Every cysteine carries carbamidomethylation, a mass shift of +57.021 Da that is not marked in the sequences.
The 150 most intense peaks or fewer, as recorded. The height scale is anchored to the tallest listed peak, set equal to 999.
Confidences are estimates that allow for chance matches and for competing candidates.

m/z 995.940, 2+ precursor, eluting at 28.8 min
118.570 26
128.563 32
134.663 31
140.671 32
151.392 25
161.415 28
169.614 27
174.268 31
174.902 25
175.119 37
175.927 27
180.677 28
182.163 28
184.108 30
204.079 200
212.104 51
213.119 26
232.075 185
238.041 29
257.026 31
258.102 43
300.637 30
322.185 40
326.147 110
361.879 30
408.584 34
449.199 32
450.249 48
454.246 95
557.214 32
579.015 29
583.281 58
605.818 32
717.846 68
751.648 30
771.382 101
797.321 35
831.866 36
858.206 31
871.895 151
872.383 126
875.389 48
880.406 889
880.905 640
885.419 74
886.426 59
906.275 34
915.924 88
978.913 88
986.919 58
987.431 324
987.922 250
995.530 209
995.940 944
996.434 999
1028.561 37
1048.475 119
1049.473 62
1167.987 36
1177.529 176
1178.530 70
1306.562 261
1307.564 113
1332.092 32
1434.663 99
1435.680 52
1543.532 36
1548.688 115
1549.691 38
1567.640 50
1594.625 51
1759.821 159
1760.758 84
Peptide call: CAPNNKEEYNGYTGAFR - high
Modifications: only the fixed ones | Calculated monoisotopic mass: 1989.8639 Da | Backbone bonds with an ion: 13 of 16 | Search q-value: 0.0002 | Residues whose order the peaks leave open: G11-T13, G14-A15
Assigned peaks: y1 = 175.119; int PN-CO = 184.108; a2 = 204.079; int PN = 212.104; b2 = 232.075; y2 = 322.185; int PNN = 326.147; y4 = 450.249; b5 = 557.214; int PNNKE = 583.281; y12++ = 717.846; y7 = 771.382; b7-NH3 = 797.321; y14++ = 831.866; y15-NH3++ = 871.895; y15++ = 880.406; y15++ isotope = 880.905; y8 = 885.419; y8 isotope = 886.426; y16++ = 915.924; parent-H2O++ = 986.919; parent-NH3++ = 987.431; parent++ = 995.940; parent++ isotope = 996.434; y9 = 1048.475; y9 isotope = 1049.473; y10 = 1177.529; y10 isotope = 1178.530; y11 = 1306.562; y11 isotope = 1307.564; y12 = 1434.663; y13 = 1548.688; y13 isotope = 1549.691; y15 = 1759.821

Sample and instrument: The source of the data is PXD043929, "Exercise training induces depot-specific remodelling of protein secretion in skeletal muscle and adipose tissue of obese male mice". This sample is of Mus musculus origin. Sample conditions: material: visceral (epididymal) adipose tissue explant secretome; treatment: exercise training; health: obese; medium: EX-CELL 325 PF CHO serum-free medium. The peptides come from proteins digested with trypsin.